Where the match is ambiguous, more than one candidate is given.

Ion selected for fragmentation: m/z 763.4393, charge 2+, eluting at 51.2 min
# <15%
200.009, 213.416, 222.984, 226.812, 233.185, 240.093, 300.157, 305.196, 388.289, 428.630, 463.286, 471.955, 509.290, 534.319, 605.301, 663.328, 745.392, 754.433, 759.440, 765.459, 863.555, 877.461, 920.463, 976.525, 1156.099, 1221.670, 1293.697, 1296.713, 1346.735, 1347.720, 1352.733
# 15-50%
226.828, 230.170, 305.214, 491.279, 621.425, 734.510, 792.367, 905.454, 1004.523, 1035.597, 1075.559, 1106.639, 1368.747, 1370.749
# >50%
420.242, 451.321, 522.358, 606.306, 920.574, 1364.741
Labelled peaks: 451.32 [y1], 522.36 [y2], 621.43 [y3], 734.51 [y4], 863.56 [y5], 920.57 [y6], 1035.60 [y7], 1106.64 [y8], 420.24 [b1], 491.28 [b2], 606.31 [b3], 663.33 [b4], 792.37 [b5], 905.45 [b6], 1004.52 [b7], 1075.56 [b8], 463.29 [a2], 877.46 [a6], 976.53 [a7], 754.43 [prec-H2O 2+], 300.16 [internal-GEL], 305.21 [tag ion]
Proposed peptides:
- [TMTpro]-DAN[Deamidated]GELVAK[TMTpro] (99%)
Mods: a TMTpro tag on the N-terminus, deamidation on N3 and a TMTpro tag on K9
Elemental formula: C54[13C]14H114N12[15N]4O22
Theoretical neutral mass: 1524.8645 Da
Matched intensity: 67%
Bonds covered: 8 of 8
Neutral mass: 1524.864 Da
Residues whose order the peaks leave open: none

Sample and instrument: Enzymatic digestion was performed using trypsin. MS instrument: Orbitrap Fusion Lumos.